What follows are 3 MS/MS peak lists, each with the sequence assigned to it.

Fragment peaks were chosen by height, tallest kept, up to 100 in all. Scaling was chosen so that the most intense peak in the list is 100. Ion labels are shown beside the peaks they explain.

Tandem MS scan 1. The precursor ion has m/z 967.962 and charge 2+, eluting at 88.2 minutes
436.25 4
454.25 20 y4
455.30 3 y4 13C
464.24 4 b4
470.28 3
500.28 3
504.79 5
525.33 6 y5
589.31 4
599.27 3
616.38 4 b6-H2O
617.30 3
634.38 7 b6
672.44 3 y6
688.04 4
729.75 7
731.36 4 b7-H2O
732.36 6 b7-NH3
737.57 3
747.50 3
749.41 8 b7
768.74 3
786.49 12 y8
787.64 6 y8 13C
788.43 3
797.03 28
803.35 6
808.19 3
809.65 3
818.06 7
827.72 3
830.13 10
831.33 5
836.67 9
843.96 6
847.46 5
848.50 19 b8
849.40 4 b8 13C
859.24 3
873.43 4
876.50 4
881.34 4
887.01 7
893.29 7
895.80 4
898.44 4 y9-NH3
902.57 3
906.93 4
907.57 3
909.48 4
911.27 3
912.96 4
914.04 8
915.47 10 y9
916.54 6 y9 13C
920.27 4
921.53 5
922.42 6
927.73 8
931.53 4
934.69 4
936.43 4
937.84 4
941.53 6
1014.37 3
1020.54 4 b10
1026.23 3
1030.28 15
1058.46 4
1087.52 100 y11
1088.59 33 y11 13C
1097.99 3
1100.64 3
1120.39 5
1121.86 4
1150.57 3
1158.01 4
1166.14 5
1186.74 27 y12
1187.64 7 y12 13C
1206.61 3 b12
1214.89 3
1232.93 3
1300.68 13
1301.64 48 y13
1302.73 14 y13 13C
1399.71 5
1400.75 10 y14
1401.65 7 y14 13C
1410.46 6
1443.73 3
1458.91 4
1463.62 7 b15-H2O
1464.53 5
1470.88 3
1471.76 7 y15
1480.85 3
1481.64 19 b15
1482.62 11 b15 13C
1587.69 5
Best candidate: YGQDAVN[Deamidated]VGDEGGFAPPIK
Match confidence: 0.98
Next best: none in contention
Measured neutral mass: 1933.909 Da

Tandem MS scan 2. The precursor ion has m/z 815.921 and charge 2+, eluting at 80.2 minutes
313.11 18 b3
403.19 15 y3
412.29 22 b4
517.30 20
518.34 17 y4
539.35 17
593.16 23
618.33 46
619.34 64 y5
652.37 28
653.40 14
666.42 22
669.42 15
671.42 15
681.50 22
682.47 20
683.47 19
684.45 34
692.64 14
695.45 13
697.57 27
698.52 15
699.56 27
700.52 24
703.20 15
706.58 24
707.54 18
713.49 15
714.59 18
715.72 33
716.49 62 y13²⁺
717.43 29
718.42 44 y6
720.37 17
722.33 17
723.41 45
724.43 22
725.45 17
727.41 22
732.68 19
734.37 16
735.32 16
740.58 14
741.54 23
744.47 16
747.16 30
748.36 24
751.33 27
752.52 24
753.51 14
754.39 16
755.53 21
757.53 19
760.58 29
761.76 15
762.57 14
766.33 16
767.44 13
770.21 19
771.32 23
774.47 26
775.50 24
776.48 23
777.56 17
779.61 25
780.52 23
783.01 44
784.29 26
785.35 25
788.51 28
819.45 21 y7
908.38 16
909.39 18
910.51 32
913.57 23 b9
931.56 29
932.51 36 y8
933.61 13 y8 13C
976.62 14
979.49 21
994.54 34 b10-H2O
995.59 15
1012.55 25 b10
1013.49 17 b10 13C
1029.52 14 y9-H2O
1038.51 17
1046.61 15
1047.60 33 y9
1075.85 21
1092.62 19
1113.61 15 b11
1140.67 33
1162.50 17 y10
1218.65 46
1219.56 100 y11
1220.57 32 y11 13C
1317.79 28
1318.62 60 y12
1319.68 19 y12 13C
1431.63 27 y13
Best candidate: AQIVGDDLTVTN[Deamidated]VER
Match confidence: 0.95
Next best: none in contention
Measured neutral mass: 1629.827 Da

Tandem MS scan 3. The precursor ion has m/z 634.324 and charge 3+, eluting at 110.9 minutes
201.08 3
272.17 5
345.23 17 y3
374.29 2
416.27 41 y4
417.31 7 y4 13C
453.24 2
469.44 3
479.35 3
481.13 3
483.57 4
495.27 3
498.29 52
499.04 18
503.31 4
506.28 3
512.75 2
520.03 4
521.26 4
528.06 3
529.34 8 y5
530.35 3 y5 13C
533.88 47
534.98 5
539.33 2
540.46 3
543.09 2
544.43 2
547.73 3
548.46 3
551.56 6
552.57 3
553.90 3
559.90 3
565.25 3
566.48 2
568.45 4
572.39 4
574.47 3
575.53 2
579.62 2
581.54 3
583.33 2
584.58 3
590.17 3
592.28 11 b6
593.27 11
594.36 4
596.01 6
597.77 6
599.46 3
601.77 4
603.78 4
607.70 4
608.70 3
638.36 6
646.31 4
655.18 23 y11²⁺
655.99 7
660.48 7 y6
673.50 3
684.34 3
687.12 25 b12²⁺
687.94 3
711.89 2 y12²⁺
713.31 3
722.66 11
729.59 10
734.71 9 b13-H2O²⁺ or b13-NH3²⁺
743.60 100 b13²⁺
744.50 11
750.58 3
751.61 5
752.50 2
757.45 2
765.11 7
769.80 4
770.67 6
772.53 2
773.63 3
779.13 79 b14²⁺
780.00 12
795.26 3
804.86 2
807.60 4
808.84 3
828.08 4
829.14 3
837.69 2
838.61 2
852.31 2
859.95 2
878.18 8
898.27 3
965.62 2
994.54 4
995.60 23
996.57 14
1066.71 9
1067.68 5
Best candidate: HAGNVLPFQ[Deamidated]EFMIAPTK
Match confidence: 0.90
Next best: none in contention
Measured neutral mass: 1899.950 Da

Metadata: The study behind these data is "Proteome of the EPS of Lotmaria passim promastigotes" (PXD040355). Sample conditions: organism: Lotmaria passim; material: extracellular polymeric substances with extracellular vesicles from promastigotes; time: late-log phase; extract: 100,000 x g ultracentrifugation pellet, in-gel trypsin digest. enzyme=trypsin. The fragmentation method was CID, and the measurements were made on LTQ Orbitrap Velos. Fragment masses are of low resolution, good to about 0.5 m/z.